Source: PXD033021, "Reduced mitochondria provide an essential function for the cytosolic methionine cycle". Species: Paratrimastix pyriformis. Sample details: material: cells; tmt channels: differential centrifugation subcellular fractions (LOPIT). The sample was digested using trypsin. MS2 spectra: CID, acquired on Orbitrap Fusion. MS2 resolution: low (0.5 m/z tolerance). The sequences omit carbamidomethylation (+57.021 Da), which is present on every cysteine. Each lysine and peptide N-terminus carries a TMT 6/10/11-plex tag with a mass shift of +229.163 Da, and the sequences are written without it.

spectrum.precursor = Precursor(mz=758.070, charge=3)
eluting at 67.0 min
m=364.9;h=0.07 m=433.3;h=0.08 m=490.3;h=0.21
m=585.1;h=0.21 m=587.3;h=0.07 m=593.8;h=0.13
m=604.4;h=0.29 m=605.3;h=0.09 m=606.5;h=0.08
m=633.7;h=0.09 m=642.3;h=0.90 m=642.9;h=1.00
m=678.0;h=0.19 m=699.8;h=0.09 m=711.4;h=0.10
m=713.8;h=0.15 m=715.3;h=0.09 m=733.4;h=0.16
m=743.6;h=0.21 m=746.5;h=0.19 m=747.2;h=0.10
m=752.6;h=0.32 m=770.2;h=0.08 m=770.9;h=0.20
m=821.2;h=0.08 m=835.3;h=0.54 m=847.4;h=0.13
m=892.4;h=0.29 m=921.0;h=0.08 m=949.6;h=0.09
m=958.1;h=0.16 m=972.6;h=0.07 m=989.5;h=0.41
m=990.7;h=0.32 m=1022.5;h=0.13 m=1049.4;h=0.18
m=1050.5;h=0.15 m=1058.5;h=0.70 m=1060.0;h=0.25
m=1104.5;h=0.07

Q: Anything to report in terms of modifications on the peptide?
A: No, there is none to report.

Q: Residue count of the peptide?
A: The peptide has 17 residues.

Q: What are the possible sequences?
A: ENVRPTLEDAANENGGK, probability 99%

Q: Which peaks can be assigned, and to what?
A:
433.3 y2+
490.3 y3+
604.4 y4+
733.4 y5+
847.4 y6+
989.5 y8+
1104.5 y9+
364.9 b4++
585.1 b8++
642.3 b9++
678.0 b10++
713.8 b11++
770.2 b12++
835.3 b13++
921.0 b15++
587.3 y4-NH3+
972.6 y8-NH3+
711.4 b4-NH3+
1022.5 b7-NH3+
715.3 y12-H2O++ or y5-H2O+
605.3 y4+ 13C
990.7 y8+ 13C